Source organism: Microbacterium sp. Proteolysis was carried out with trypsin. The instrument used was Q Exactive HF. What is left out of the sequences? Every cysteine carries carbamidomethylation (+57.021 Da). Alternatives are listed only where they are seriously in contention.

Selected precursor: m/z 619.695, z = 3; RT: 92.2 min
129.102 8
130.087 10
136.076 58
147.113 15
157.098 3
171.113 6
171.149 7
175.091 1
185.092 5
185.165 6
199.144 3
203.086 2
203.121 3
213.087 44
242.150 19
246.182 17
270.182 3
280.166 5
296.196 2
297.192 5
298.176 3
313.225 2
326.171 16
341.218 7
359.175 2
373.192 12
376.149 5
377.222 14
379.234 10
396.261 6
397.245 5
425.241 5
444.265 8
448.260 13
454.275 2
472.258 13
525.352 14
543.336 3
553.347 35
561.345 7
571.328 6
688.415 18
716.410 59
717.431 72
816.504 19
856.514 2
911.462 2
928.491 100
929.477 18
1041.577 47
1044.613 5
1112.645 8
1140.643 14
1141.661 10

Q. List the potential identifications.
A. RPISVYPDLVVGLAMVK
Confidence: near certain, 99%

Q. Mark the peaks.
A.
928.491: b8
717.431: y7
716.410: b6
136.076: imm. Y
1041.577: b9
213.087: int PD
553.347: b5
816.504: y8
242.150: int GLA
688.415: a6
246.182: y2
326.171: int PDL
147.113: y1
1140.643: b10
525.352: a5
377.222: y3
448.260: y4
373.192: int GLAM
1141.661: y11
130.087: y1-NH3
1112.645: a10
129.102: y1-H2O
561.345: y5
341.218: int VGLA
171.149: int VV-CO
171.113: int GL
280.166: int PIS-H2O
185.092: int PD-CO
1044.613: y10
397.245: int PISV
425.241: int PDLV
376.149: int YPD
270.182: int VGL
298.176: int PIS
157.098: int VG
199.144: int VV
203.086: int AM
454.275: b4
911.462: b8-NH3
175.091: int AM-CO

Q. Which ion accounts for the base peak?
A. The m/z 928.491 peak is b8, meaning the first 8 residues (RPISVYPD), charge 1+.

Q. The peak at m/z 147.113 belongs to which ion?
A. The peak at m/z 147.113 is the ion y1, which here means the last residue (K), charge 1+.

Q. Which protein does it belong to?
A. Aspartate ammonia-lyase (PWF71_09765, A0AAJ5V9R9, Microbacterium maritypicum), residues 43 to 59 (shared; other genes: 1).